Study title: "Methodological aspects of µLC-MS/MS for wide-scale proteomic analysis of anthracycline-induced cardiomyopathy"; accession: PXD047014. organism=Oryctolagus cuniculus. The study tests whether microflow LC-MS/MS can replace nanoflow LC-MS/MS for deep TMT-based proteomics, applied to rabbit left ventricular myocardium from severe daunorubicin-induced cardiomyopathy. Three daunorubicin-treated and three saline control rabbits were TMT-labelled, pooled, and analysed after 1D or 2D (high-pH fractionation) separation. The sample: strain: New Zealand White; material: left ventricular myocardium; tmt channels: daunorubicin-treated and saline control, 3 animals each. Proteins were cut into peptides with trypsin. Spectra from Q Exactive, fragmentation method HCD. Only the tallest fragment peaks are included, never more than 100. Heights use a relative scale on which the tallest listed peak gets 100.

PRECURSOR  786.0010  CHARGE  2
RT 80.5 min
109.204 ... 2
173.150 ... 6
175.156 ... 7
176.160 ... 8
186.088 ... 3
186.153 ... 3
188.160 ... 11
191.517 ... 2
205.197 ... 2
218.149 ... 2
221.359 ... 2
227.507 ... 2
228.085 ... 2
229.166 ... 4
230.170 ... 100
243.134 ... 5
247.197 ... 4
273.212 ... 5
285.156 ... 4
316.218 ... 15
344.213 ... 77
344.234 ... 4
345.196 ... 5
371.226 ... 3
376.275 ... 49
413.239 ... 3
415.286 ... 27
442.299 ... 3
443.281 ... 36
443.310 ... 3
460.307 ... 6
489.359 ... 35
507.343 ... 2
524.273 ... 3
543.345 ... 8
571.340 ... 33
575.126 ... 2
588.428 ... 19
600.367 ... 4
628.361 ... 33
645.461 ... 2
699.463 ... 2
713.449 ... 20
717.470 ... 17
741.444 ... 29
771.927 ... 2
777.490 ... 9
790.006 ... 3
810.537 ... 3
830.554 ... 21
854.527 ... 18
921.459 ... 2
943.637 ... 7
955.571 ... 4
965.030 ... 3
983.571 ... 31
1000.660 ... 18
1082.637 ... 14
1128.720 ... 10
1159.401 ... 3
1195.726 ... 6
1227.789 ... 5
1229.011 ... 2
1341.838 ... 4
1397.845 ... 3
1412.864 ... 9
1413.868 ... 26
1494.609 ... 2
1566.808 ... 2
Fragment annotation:
- y1, 376.275
- y2, 489.359
- y3, 588.428
- y4, 717.470
- y5, 830.554
- y6, 943.637
- y7, 1000.660
- y8, 1128.720
- y9, 1227.789
- b1, 344.213
- b2, 443.281
- b3, 571.340
- b4, 628.361
- b5, 741.444
- b6, 854.527
- b7, 983.571
- b8, 1082.637
- b9, 1195.726
- y4-H2O, 699.463
- a1, 316.218
- a2, 415.286
- a3, 543.345
- a4, 600.367
- a5, 713.449
- a7, 955.571
- prec-NH3 2+, 777.490
- int. QG, 186.088
- int. IE, 243.134
- int. VQG, 285.156
- int. GIIE, 413.239
- whole tag, 230.170
Ranked matches:
- [TMT6plex]-NVQGIIEVLK[TMT6plex], near certain
PTMs: a TMT 6/10/11-plex tag on the N-terminus and a TMT 6/10/11-plex tag on K10
Molecular formula: C66[13C]8H129N15[15N]2O19
Backbone bonds with an ion: 9 of 9
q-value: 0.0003
Species: Oryctolagus cuniculus
Neutral mass: 1569.987 Da
Order taken from the database: none